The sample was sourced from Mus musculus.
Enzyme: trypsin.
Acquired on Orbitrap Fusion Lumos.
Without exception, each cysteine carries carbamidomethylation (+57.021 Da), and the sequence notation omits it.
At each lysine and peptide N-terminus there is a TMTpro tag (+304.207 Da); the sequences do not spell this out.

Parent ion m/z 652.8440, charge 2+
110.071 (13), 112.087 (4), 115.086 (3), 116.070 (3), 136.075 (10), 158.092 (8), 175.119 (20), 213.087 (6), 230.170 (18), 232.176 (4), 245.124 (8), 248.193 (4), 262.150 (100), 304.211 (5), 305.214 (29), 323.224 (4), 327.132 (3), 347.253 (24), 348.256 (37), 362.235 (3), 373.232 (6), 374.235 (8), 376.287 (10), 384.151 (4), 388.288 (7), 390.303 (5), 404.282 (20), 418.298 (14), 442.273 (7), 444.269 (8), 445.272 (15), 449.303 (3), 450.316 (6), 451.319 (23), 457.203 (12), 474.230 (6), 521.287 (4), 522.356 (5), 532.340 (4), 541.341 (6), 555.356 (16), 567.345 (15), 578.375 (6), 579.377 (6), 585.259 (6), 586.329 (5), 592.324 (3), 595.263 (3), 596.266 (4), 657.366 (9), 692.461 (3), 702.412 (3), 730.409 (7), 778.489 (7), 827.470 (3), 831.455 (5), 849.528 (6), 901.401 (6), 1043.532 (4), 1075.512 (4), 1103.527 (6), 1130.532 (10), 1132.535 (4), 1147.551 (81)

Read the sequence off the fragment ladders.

The precursor appears at m/z 652.8440 with charge 2+; its neutral mass is 1303.673 Da.

For the y series, read from the C-terminus and start from water plus a proton (19.018):
y1 175.119: +156.101 = R
y2 262.150: +87.031 = S
y4 474.230: +212.080 = possibly D + P (order not shown)
y? 901.401: +427.171 = a gap of unknown composition
Between the last y ion and the whole peptide (MH+): 403.28 = V with the terminal +304.21

Starting from a proton (1.007), the b series reads from the N-terminus:
b1 404.282: +403.275 = V with the terminal +304.21
b2 567.345: +163.063 = Y
b3 730.409: +163.064 = Y
b4 831.455: +101.046 = T
b6 1043.532: +212.077 = possibly D + P (order not shown)
What is left from the last b ion to MH+ less water: 243.14 = possibly R + S (order not shown)

Result: VYYT[gap 212.077]SR, incomplete where a mass is shown.

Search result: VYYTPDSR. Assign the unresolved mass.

PD weighs 212.080, for the gap of 212.077.
The whole peptide comes to 1303.673 Da, against 1303.673 measured.

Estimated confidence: 0.99
Fragment annotation: imm(R-17) 112.087; imm(Y) 136.075; y1-17 158.092; y1 175.119; y2-17 245.124; y2 262.150; whole tag 305.214; a1 376.287; b1 404.282; y4-17 457.203; y4 474.230; b2 567.345; a3 702.412; b3 730.409; b4 831.455; y7 901.401; b6 1043.532